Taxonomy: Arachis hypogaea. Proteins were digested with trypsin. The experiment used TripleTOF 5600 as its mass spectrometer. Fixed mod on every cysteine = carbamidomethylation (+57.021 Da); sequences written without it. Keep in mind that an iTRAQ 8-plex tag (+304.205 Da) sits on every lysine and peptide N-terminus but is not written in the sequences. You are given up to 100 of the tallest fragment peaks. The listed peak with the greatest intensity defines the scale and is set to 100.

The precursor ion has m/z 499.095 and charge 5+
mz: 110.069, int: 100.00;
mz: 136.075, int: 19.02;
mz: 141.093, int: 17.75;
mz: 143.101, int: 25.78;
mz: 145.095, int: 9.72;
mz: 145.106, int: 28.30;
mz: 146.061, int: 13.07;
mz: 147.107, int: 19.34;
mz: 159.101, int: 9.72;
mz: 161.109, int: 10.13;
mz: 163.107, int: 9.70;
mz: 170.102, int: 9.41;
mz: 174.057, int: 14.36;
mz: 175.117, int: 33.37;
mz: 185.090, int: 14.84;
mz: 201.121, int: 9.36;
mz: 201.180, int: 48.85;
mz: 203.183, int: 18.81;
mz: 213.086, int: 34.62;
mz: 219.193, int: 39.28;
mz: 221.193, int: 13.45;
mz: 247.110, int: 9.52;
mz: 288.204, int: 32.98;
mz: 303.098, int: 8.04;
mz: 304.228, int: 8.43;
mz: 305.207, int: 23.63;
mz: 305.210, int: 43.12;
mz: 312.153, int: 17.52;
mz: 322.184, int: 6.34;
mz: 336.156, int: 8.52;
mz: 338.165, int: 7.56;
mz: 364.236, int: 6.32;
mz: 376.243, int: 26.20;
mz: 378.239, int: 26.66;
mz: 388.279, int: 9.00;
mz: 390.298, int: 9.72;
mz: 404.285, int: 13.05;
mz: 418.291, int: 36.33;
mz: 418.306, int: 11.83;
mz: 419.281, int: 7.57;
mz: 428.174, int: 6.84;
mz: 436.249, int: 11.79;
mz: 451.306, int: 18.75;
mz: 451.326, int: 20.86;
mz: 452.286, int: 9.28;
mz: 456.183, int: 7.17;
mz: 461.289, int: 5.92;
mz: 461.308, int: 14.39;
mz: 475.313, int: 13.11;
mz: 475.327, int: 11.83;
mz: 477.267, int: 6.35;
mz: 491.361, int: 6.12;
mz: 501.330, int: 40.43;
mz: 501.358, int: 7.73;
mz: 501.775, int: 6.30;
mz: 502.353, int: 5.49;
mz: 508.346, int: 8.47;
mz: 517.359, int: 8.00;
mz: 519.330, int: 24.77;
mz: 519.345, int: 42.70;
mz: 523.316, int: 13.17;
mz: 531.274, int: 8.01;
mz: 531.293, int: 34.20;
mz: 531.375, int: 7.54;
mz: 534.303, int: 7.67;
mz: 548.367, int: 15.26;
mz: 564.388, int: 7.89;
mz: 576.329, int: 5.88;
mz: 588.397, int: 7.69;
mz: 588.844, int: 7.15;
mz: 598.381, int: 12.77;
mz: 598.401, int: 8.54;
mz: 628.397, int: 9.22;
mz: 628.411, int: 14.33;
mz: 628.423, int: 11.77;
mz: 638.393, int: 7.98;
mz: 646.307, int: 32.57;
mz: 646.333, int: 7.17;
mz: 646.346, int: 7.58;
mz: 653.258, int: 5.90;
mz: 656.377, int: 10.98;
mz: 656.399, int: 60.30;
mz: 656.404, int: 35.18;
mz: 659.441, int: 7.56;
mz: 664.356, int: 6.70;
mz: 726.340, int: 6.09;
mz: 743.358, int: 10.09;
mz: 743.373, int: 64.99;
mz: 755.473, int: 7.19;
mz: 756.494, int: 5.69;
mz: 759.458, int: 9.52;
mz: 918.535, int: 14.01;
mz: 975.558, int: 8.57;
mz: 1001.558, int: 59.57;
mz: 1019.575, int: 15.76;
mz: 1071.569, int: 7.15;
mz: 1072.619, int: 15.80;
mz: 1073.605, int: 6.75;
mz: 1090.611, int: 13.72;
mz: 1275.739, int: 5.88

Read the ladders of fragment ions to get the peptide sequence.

The neutral mass calculated from the precursor m/z 499.095 and charge 5+ is 2490.439 Da.

Series: y; read from: C-terminus; start: water plus a proton (19.018):
y1 175.117: +156.099 = R
y2 288.204: +113.087 = L/I
y4 531.293: +243.089 = a gap that fits D + Q, or E + N, or G + W (order open)
y5 646.307: +115.014 = D
y6 743.373: +97.066 = P
From the last y ion to the intact peptide (MH+): 1748.07 = a gap, left open

b series from the N-terminal end, starting value H+ (1.007):
b1 418.291: +417.284 = L/I with the terminal +304.21
b2 519.345: +101.054 = T
b3 656.404: +137.059 = H
b4 755.473: +99.069 = V
b5 918.535: +163.062 = Y
b6 1019.575: +101.040 = T
b7 1090.611: +71.036 = A

From b 1090.611, y 743.373 and the neutral mass: 658.47 = a gap, left open

Together the steps give LTHVYTA<658.47>PD<243.089>LR, with each open stretch written as its mass. I and L are not distinguished.

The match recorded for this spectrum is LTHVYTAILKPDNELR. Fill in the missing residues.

658.47: ILK(+304.21), 658.468 by calculation
243.089: NE, 243.086 by calculation
Total: 2490.442 Da calculated, 2490.439 Da from the precursor.

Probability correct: 0.99
Marked peaks: Imm-H = 110.069 | Imm-Y = 136.075 | y1 = 175.117 | y2 = 288.204 | intact tag = 305.210 | internal-YTA = 336.156 | b4^2 = 378.239 | a1 = 390.298 | b1 = 418.291 | b2-H2O = 501.330 | b2 = 519.345 | y4 = 531.293 | a3 = 628.411 | b3-H2O = 638.393 | y5 = 646.307 | b3 = 656.404 | y6-NH3 = 726.340 | y6 = 743.373 | b4 = 755.473 | b5 = 918.535 | b6-H2O = 1001.558 | b6 = 1019.575 | b7-H2O = 1072.619 | b7 = 1090.611